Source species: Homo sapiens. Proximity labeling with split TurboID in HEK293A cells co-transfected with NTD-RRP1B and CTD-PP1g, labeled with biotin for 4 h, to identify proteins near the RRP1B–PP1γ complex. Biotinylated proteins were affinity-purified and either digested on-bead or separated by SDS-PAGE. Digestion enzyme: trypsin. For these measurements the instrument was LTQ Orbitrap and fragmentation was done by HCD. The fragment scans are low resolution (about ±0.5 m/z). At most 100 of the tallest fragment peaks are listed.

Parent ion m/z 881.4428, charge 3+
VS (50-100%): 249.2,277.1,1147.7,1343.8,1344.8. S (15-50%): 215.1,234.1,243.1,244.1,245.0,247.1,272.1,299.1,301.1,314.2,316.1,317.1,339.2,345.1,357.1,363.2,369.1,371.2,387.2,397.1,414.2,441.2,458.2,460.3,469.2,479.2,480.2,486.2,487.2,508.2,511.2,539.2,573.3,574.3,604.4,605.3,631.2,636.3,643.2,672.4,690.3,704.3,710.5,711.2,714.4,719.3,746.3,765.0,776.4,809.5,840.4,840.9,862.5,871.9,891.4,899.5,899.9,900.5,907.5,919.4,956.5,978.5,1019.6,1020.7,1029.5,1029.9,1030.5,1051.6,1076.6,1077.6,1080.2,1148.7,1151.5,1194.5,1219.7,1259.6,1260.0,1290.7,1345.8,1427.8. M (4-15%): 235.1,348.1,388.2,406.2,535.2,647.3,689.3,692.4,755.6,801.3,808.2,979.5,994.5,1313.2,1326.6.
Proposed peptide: AAEDVVFIGPDTHAIQAMGDKIESK
Assignment confidence: 0.99
Molecular formula: C115H184N30O39S
Calculated monoisotopic mass: 2641.3058 Da
Intensity explained: 20%
Bond coverage: 16 of 24
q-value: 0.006
Protein match: Propionyl-CoA carboxylase alpha chain, mitochondrial (PCCA, P05165)
Residues: 157-181
Organism: Homo sapiens
Neutral mass: 2641.307 Da
Termini: one end was not made by the enzyme
Order taken from the database: A1-E3, F7-I8, G9-D11, I15-Q16, K21-I22, S24-K25
Peak assignments:
  387.2 b4
  604.4 y5
  899.9 y17++
  714.4 y13++ or b7-H2O
  458.2 y4-H2O or a5
  1029.5 y19++
  486.2 b5
  272.1 b3
  1219.7 y11
  1427.8 y13
  1290.7 y12
  719.3 y6
  776.4 y7
  345.1 y3-H2O
  369.1 b4-H2O
  363.2 y3
  978.5 y9
  907.5 y8
  234.1 y2
  765.0 y14++
  388.2 b4 isotope